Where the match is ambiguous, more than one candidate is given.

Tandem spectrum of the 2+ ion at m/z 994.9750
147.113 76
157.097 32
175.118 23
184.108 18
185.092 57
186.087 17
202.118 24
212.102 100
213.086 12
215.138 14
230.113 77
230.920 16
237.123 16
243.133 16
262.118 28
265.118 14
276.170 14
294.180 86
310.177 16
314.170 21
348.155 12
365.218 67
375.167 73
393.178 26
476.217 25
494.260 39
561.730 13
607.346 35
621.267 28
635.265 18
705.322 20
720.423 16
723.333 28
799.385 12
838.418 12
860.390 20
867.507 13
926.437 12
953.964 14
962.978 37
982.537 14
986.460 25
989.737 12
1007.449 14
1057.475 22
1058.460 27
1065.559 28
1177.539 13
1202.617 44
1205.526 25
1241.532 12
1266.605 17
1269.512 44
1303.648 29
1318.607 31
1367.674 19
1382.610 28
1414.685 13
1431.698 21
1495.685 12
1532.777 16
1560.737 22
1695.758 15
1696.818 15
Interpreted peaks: 147.113 y_1 +K, 294.180 y_2 +F, 365.218 y_3 +A, 494.260 y_4 +E, 607.346 y_5 +I, 720.423 y_6 +I, 867.507 y_7 +F, 982.537 y_8 +D, 1266.605 y_10 +HM(ox), 1367.674 y_11 +T, 230.113 b_2 +(cam)-AT, 393.178 b_3 +Y, 723.333 b_6 +TQT, 860.390 b_7 +H, 561.730 b_9++ +M(ox)D, 1269.512 b_10 +F, 635.265 b_10++, 1382.610 b_11 +I, 1495.685 b_12 +I, 1695.758 b_14 +EA, 276.170 y_2-H2O, 1065.559 y_9-CH4SO, 1202.617 y_10-CH4SO, 1532.777 y_13-CH4SO, 212.102 b_2-H2O, 375.167 b_3-H2O, 476.217 b_4-H2O, 705.322 b_6-H2O, 1058.460 b_9-CH4SO, 1205.526 b_10-CH4SO, 1318.607 b_11-CH4SO, 1431.698 b_12-CH4SO, 1560.737 b_13-CH4SO, 202.118 a_2, 1241.532 a_10, 962.978 precursor-CH4SO++, 986.460 precursor-NH3++, 215.138 int(IE-CO), 237.123 int(TY-CO), 243.133 int(IE), 265.118 int(TY), 314.170 int(IEA), 348.155 int(EAF)
Rank 1: (cam)-ATYTQTHM(ox)DFIIEAFK (0.70)
Neutral mass: 1987.935 Da

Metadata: Taxonomy: Escherichia coli. Digestion: trypsin. Which instrument and fragmentation? Q Exactive and HCD.